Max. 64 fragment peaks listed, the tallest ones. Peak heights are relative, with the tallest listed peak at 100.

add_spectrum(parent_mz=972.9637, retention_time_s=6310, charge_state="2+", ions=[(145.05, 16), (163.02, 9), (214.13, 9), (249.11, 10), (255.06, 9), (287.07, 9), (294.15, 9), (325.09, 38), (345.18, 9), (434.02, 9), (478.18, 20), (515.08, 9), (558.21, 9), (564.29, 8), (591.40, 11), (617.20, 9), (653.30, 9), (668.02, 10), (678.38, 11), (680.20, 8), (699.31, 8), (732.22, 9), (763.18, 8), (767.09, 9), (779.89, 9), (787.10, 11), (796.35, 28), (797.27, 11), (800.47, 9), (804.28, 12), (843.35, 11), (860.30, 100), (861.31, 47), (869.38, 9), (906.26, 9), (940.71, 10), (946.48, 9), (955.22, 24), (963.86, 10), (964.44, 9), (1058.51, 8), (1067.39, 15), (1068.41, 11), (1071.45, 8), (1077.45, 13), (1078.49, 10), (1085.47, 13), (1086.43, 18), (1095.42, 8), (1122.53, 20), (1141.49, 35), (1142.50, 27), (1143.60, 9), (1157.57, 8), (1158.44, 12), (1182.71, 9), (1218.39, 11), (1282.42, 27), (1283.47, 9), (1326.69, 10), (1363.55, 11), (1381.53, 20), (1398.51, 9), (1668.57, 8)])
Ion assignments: 287.07 = b(3), 294.15 = y(2), 434.02 = b(4), 763.18 = y(6), 787.10 = b(7)-NH3, 804.28 = b(7), 843.35 = y(7)-NH3, 860.30 = y(7), 861.31 = y(7) isotope, 963.86 = parent-H2O++, 1067.39 = b(10)-H2O, 1085.47 = b(10), 1141.49 = y(10), 1142.50 = y(10) isotope, 1182.71 = b(11), 1381.53 = y(12)-NH3, 1398.51 = y(12)
Best match: TQGM[Oxidation]IQEPALPPGWEM[Oxidation]K
How sure: high, 90%
Other contenders: none close
Modified residues: oxidation on M4 and oxidation on M16 | Molecular formula: C85H133N21O27S2 | Intensity explained: 39% | Bond coverage: 7 of 16 | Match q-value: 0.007 | Protein: NEDD4-like E3 ubiquitin-protein ligase WWP2 (Wwp2, Q9DBH0) | Residues: 437-453 | Stretches of unproven order: T1-G3, Q6-E7, P8-L10, P12-E15, M16-K17

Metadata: The specimen is from Mus musculus. The proteins were cleaved with trypsin. Which instrument and fragmentation? Orbitrap Fusion Lumos and HCD. Low-resolution MS/MS; allow 0.5 m/z on fragment masses.